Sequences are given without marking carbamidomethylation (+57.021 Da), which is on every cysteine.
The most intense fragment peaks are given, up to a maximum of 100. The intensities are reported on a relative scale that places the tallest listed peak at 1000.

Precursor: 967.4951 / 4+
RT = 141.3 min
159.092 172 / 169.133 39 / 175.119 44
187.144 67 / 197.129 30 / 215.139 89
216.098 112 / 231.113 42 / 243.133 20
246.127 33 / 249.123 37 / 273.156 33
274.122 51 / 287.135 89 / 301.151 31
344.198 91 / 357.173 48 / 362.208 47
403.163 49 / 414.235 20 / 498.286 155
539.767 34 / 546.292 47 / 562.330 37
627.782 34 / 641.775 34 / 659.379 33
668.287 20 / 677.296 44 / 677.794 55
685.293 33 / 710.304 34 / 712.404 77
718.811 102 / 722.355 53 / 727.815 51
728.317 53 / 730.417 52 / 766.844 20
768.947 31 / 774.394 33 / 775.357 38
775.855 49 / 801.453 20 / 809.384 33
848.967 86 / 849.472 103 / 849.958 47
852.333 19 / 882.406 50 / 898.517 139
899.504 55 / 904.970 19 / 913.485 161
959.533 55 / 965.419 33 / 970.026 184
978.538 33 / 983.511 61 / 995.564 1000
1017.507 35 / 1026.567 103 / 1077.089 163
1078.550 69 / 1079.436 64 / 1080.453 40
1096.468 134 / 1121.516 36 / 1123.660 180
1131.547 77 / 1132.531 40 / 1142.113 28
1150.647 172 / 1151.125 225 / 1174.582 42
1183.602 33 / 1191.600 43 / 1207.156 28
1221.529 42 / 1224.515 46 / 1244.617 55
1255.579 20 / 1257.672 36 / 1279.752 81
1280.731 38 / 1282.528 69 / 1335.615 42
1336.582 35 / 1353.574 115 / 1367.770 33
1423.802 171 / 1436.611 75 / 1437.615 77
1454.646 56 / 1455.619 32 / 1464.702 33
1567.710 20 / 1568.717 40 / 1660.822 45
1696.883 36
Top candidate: TNAANIHSGDDWATLFTLLECIGSGVKPPAALQATAR [very strong]
Modifications: only the fixed ones
Elemental formula: C169H268N48O54S
Precursor mass error: +2.4 ppm
Backbone bonds with an ion: 25 of 36
Source protein: Golgi-specific brefeldin A-resistance guanine nucleotide exchange factor 1 (GBF1, Q92538)
Neutral mass: 3865.951 Da
Peak identities: 175.119 [y1], 546.292 [y5], 659.379 [y6], 730.417 [y7], 801.453 [y8], 898.517 [y9], 995.564 [y10], 498.286 [y10 2+], 1123.660 [y11], 562.330 [y11 2+], 1279.752 [y13], 1423.802 [y15], 712.404 [y15 2+], 768.947 [y16 2+], 1696.883 [y17], 848.967 [y17 2+], 913.485 [y18 2+], 970.026 [y19 2+], 1026.567 [y20 2+], 1077.089 [y21 2+], 1150.647 [y22 2+], 1207.156 [y23 2+], 1257.672 [y24 2+], 216.098 [b2], 287.135 [b3], 722.355 [b7], 809.384 [b8], 1096.468 [b11], 1282.528 [b12], 641.775 [b12 2+], 1353.574 [b13], 677.296 [b13 2+], 1454.646 [b14], 727.815 [b14 2+], 1567.710 [b15], 978.538 [y10-NH3], 904.970 [y18-NH3 2+], 1142.113 [y22-NH3 2+], 1079.436 [b11-NH3], 1336.582 [b13-NH3], 668.287 [b13-H2O 2+], 1436.611 [b14-H2O], 1437.615 [b14-NH3], 718.811 [b14-H2O 2+], 775.357 [b15-H2O 2+], 775.855 [b15-NH3 2+], 187.144 [int. TL-CO], 197.129 [int. TL-H2O], 215.139 [int. TL], 231.113 [int. FT-H2O], 243.133 [int. LE], 246.127 [int. CI-CO], 249.123 [int. FT], 274.122 [int. CI], 301.151 [int. QAT], 344.198 [int. TLF-H2O], 362.208 [int. TLF], 403.163 [int. LEC], 414.235 [int. LQAT], 159.092 [Imm-W], 677.794 [b13 2+ iso1], 728.317 [b14 2+ iso1], 849.472 [y17 2+ iso1]

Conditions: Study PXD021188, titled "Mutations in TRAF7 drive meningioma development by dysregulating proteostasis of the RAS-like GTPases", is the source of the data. Taxonomy: Homo sapiens. Tryptic digests of meningeal cells; about 3 µg peptides on an Ultimate 3000 RSLCnano with in-house C18 column and 140 min gradient, coupled to a Q Exactive HF; data-dependent top-16 acquisition, positive mode, HCD. Sample details: material: primary meningeal cells; extract: tryptic digest, total proteome. Proteins were digested with trypsin. Instrument: Q Exactive HF.